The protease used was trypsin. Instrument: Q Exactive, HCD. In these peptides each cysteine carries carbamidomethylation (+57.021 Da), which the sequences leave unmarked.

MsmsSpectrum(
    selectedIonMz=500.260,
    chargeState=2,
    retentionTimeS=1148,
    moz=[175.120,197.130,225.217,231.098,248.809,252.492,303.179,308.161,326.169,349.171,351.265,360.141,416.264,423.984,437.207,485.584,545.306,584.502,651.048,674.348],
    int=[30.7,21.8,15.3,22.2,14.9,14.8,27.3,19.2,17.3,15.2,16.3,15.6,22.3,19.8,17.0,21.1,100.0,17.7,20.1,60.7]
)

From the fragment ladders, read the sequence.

Neutral mass 998.505 Da (precursor m/z 500.260, 2+).

For the y series, read from the C-terminus and start from water plus a proton (19.018):
y1 175.120: +156.102 = R
y2 303.179: +128.059 = Q
y3 416.264: +113.085 = L/I
y4 545.306: +129.042 = E
y5 674.348: +129.042 = E
Between the last y ion and the whole peptide (MH+): 325.16 = a gap, not read here

Reading, N- to C-terminus: [325.16 Da]EELQR (unresolved stretches are given as masses). L is written for L/I.

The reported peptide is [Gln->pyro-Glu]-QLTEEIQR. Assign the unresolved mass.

[Gln->pyro-Glu]-QLT accounts for the 325.16 gap (calc. 325.164).
Whole peptide: calculated 998.503 Da, measured 998.505.

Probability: 99%
Explained peaks: {"y1": 175.12, "a2": 197.13, "internal-TE": 231.10, "y2": 303.18, "b3-H2O": 308.16, "b3": 326.17, "internal-TEE": 360.14, "y3": 416.26, "b4-H2O": 437.21, "y4": 545.31, "y5": 674.35}